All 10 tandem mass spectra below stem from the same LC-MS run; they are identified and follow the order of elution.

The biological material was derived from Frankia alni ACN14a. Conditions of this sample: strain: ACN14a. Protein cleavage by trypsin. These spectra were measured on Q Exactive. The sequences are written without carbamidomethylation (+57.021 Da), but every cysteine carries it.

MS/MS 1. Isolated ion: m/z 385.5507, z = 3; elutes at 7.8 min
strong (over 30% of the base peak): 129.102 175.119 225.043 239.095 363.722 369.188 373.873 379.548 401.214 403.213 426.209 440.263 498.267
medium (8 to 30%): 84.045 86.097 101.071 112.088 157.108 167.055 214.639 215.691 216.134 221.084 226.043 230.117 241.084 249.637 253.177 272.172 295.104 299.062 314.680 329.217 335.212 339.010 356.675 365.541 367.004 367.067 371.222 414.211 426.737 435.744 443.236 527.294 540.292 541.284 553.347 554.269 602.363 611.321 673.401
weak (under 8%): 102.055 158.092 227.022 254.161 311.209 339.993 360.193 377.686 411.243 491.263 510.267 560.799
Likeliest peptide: QRELAERPR
ID confidence: very high, 99%
Calculated monoisotopic mass: 1153.6316 Da
Explained intensity: 33%
Interpreted peaks:
175.119 → y1
272.172 → y2
214.639 → y3²⁺
314.680 → y5²⁺
371.222 → y6²⁺
435.744 → y7²⁺
414.211 → b3
527.294 → b4
157.108 → y1-H2O
158.092 → y1-NH3
254.161 → y2-H2O
411.243 → y3-NH3
540.292 → y4-NH3
611.321 → y5-NH3
426.737 → y7-H2O²⁺
510.267 → b4-NH3
101.071 → a1
379.548 → p-H2O³⁺
84.045 → imm E-H2O
86.097 → imm L/I
102.055 → imm E
112.088 → imm R-NH3

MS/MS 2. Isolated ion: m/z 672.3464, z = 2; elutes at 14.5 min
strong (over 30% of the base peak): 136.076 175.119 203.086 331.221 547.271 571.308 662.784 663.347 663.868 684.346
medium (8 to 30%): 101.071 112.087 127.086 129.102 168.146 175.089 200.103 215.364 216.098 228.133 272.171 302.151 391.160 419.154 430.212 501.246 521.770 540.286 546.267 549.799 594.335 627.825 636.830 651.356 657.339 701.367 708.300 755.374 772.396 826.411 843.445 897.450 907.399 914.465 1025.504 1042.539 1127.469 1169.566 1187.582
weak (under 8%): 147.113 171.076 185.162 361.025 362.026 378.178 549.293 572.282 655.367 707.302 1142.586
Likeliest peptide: AMVQAAAGSPERR
ID confidence: very high, 99%
Calculated monoisotopic mass: 1342.6776 Da
Explained intensity: 63%
Interpreted peaks:
175.119 → y1
331.221 → y2
701.367 → y6
772.396 → y7
843.445 → y8
914.465 → y9
1042.539 → y10
521.770 → y10²⁺
571.308 → y11²⁺
636.830 → y12²⁺
203.086 → b2
302.151 → b3
430.212 → b4
501.246 → b5
572.282 → b6
1169.566 → b12
540.286 → y4-NH3
684.346 → y6-NH3
755.374 → y7-NH3
826.411 → y8-NH3
897.450 → y9-NH3
1025.504 → y10-NH3
627.825 → y12-H2O²⁺
175.089 → a2
663.347 → p-H2O²⁺
200.103 → int QA
216.098 → int AGS
228.133 → int VQ
101.071 → imm Q
112.087 → imm R-NH3

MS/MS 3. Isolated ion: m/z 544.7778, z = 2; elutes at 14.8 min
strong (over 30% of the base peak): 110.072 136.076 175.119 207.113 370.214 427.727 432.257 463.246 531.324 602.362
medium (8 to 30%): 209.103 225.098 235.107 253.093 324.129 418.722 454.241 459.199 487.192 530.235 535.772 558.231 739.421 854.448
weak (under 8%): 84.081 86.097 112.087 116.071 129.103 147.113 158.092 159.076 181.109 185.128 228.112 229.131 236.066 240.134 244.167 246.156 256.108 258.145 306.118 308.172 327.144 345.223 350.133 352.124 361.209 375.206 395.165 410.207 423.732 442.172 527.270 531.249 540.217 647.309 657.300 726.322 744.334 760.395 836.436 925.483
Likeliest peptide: YADHAVSVAR
ID confidence: very high, 99%
Calculated monoisotopic mass: 1087.5411 Da
Explained intensity: 91%
Interpreted peaks:
175.119 → y1
246.156 → y2
345.223 → y3
432.257 → y4
531.324 → y5
602.362 → y6
739.421 → y7
370.214 → y7²⁺
854.448 → y8
427.727 → y8²⁺
925.483 → y9
463.246 → y9²⁺
235.107 → b2
350.133 → b3
487.192 → b4
558.231 → b5
657.300 → b6
744.334 → b7
158.092 → y1-NH3
229.131 → y2-NH3
361.209 → y7-H2O²⁺
836.436 → y8-H2O
418.722 → y8-H2O²⁺
454.241 → y9-H2O²⁺
540.217 → b5-H2O
726.322 → b7-H2O
207.113 → a2
459.199 → a4
530.235 → a5
535.772 → p-H2O²⁺
181.109 → int HA-CO
209.103 → int HA
225.098 → int DH-CO
240.134 → int AVS-H2O
253.093 → int DH
258.145 → int AVS
308.172 → int HAV
324.129 → int ADH
395.165 → int ADHA
110.072 → imm H
112.087 → imm R-NH3
136.076 → imm Y

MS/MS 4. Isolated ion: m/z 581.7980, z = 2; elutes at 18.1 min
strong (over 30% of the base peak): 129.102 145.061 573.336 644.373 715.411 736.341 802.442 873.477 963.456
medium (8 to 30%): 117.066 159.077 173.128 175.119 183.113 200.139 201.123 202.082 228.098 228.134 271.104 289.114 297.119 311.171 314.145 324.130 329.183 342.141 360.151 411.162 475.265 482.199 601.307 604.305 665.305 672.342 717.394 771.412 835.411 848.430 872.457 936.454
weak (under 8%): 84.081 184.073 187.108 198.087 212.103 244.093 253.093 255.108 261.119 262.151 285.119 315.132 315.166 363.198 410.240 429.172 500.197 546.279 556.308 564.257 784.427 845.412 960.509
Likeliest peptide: AKDMLEAGATR
ID confidence: high, 90%
Calculated monoisotopic mass: 1161.5812 Da
Explained intensity: 15%
Interpreted peaks:
175.119 → y1
475.265 → y5
604.305 → y6
717.394 → y7
848.430 → y8
963.456 → y9
546.279 → y10²⁺
200.139 → b2
315.166 → b3
183.113 → b2-NH3
84.081 → imm K-NH3
Apparently also in the isolation window: SGGSASAAPLTSR (2+, m/z 581.30): b2 145.061, b3 202.082, y2 262.151, b4 289.114, b5 360.151, y3 363.198, y5 573.336, y6 644.373, y7 715.411, y8 802.442, y9 873.477, y10 960.509

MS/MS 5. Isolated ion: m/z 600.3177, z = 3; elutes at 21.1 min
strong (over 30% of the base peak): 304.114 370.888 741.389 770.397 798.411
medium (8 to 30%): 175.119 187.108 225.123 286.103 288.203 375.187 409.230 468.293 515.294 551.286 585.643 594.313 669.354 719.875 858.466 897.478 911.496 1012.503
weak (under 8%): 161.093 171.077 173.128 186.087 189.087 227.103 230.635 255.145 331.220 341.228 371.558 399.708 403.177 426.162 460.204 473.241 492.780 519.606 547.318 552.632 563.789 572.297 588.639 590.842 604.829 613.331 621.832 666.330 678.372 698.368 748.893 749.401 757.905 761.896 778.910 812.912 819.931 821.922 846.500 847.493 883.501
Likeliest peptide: [Acetyl]-TVTTEDRTTGARPVPR
ID confidence: high, 90%
Calculated monoisotopic mass: 1797.9333 Da
Explained intensity: 26%
Interpreted peaks:
175.119 → y1
468.293 → y4
613.331 → y11²⁺
778.910 → y14²⁺
519.606 → y14³⁺
552.632 → y15³⁺
666.330 → b12²⁺
812.912 → b15²⁺
255.145 → y2-NH3
547.318 → y10-NH3²⁺
604.829 → y11-NH3²⁺
669.354 → y12-NH3²⁺
719.875 → y13-NH3²⁺
770.397 → y14-NH3²⁺
819.931 → y15-NH3²⁺
225.123 → b2-H2O
594.313 → p-H2O³⁺

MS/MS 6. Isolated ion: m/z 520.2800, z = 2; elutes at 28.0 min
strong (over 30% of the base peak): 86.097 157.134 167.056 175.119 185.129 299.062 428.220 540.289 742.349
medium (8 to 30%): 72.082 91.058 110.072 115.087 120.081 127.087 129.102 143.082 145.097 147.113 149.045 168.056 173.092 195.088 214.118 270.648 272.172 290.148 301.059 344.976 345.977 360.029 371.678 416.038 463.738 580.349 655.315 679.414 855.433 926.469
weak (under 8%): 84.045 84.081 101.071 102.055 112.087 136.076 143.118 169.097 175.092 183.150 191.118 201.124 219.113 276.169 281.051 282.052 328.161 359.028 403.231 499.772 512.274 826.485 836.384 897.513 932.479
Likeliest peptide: LALSDHLDR
ID confidence: very high, 99%
Calculated monoisotopic mass: 1038.5458 Da
Explained intensity: 49%
Interpreted peaks:
175.119 → y1
290.148 → y2
403.231 → y3
540.289 → y4
270.648 → y4²⁺
655.315 → y5
328.161 → y5²⁺
742.349 → y6
371.678 → y6²⁺
855.433 → y7
428.220 → y7²⁺
926.469 → y8
463.738 → y8²⁺
185.129 → b2
157.134 → a2
201.124 → int LS
86.097 → imm L/I
110.072 → imm H
112.087 → imm R-NH3
Apparently also in the isolation window: AAAFVASFKK (2+, m/z 520.30): b2 143.082, y1 147.113, b3 214.118, y5 580.349, y6 679.414, y7 826.485

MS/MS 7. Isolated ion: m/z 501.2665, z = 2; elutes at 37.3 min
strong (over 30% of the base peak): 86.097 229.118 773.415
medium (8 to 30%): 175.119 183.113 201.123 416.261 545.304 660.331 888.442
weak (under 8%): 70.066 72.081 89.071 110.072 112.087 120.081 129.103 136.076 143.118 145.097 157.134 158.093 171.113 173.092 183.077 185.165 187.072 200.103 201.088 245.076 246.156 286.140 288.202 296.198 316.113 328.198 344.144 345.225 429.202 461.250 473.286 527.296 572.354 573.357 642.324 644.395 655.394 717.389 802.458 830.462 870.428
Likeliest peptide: IDLDEAVAR
ID confidence: very high, 99%
Calculated monoisotopic mass: 1000.5189 Da
Explained intensity: 86%
Interpreted peaks:
175.119 → y1
246.156 → y2
345.225 → y3
416.261 → y4
545.304 → y5
660.331 → y6
773.415 → y7
888.442 → y8
229.118 → b2
158.093 → y1-NH3
328.198 → y3-NH3
527.296 → y5-H2O
642.324 → y6-H2O
870.428 → y8-H2O
201.123 → a2
143.118 → int AV-CO
171.113 → int AV
173.092 → int EA-CO
183.077 → int EA-H2O
201.088 → int EA
245.076 → int DE
316.113 → int DEA
344.144 → int DLD
429.202 → int LDEA
72.081 → imm V
86.097 → imm L/I
112.087 → imm R-NH3

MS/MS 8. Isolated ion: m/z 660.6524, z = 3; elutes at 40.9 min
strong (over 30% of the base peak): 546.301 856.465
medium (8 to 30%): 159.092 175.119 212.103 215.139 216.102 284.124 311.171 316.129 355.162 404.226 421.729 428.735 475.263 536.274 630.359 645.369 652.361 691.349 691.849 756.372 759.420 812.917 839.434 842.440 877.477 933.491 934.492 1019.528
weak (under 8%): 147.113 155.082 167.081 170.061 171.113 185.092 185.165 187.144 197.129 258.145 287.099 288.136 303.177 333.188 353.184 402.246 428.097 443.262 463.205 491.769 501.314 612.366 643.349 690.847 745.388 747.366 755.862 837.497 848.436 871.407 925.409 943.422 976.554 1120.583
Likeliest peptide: WESSPTATTYPNVAAAASR
ID confidence: very high, 99%
Calculated monoisotopic mass: 1978.9385 Da
Explained intensity: 50%
Interpreted peaks:
175.119 → y1
333.188 → y3
404.226 → y4
475.263 → y5
546.301 → y6
645.369 → y7
856.465 → y9
428.735 → y9²⁺
1019.528 → y10
1120.583 → y11
316.129 → b2
839.434 → y9-NH3
943.422 → b9-H2O
288.136 → a2
167.081 → int SP-H2O
171.113 → int VA
185.092 → int SP
212.103 → int PN
311.171 → int PNV
159.092 → imm W
Apparently also in the isolation window: KVIDGVLAGEGTPDEVVAGR (3+, m/z 661.36): y3 303.177, y4 402.246, y5 501.314, y6 630.359, y7 745.388, y8 842.440

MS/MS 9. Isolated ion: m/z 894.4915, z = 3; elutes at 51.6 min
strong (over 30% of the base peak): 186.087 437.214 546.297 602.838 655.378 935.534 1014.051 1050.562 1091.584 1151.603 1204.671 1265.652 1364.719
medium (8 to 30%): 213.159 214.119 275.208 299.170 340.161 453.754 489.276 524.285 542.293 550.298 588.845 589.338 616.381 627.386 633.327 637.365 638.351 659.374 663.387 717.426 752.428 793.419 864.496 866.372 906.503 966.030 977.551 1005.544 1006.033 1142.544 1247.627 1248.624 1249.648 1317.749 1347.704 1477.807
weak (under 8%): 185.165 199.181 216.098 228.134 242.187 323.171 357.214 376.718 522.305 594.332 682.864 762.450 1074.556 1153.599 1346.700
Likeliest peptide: ANLKDLPPGANLIVNTDAFTGGNLKK
ID confidence: very high, 99%
Calculated monoisotopic mass: 2680.4548 Da
Explained intensity: 90%
Interpreted peaks:
275.208 → y2
616.381 → y6
717.426 → y7
864.496 → y8
935.534 → y9
1050.562 → y10
1151.603 → y11
1265.652 → y12
633.327 → y12²⁺
1364.719 → y13
682.864 → y13²⁺
1477.807 → y14
1014.051 → y20²⁺
186.087 → b2
299.170 → b3
542.293 → b5
655.378 → b6
752.428 → b7
376.718 → b7²⁺
906.503 → b9
453.754 → b9²⁺
977.551 → b10
489.276 → b10²⁺
1091.584 → b11
546.297 → b11²⁺
1204.671 → b12
602.838 → b12²⁺
1317.749 → b13
659.374 → b13²⁺
1247.627 → y12-H2O
1248.624 → y12-NH3
1346.700 → y13-H2O
1347.704 → y13-NH3
1005.544 → y20-NH3²⁺
524.285 → b5-H2O
637.365 → b6-H2O
638.351 → b6-NH3
1074.556 → b11-NH3
594.332 → b12-NH3²⁺
627.386 → a6
185.165 → int IV-CO
213.159 → int IV
214.119 → int VN
216.098 → int NT
228.134 → int NL
242.187 → int LK
323.171 → int PPGA
340.161 → int PGAN
357.214 → int LKD
437.214 → int PPGAN
550.298 → int PPGANL

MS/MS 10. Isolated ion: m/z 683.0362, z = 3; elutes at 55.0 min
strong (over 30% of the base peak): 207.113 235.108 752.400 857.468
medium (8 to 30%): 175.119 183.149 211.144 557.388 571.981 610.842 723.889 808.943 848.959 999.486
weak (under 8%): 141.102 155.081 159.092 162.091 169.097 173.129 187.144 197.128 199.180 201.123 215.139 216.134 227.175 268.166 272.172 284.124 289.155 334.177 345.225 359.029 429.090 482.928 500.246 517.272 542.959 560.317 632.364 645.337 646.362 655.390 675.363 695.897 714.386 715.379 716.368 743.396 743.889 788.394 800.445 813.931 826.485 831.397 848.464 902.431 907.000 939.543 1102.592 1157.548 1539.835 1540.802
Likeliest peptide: SFVPLGPETYNGLDILRR
ID confidence: very high, 99%
Calculated monoisotopic mass: 2046.0898 Da
Explained intensity: 79%
Interpreted peaks:
175.119 → y1
557.388 → y4
560.317 → y9²⁺
610.842 → y10²⁺
675.363 → y11²⁺
723.889 → y12²⁺
752.400 → y13²⁺
808.943 → y14²⁺
857.468 → y15²⁺
571.981 → y15³⁺
907.000 → y16²⁺
235.108 → b2
334.177 → b3
655.390 → y5-NH3
939.543 → y8-NH3
1102.592 → y9-NH3
715.379 → y12-NH3²⁺
743.396 → y13-H2O²⁺
743.889 → y13-NH3²⁺
848.464 → y15-H2O²⁺
848.959 → y15-NH3²⁺
207.113 → a2
155.081 → int GP
183.149 → int PL-CO
197.128 → int VP
199.180 → int IL-CO
211.144 → int PL
227.175 → int IL
268.166 → int PLG
284.124 → int GPE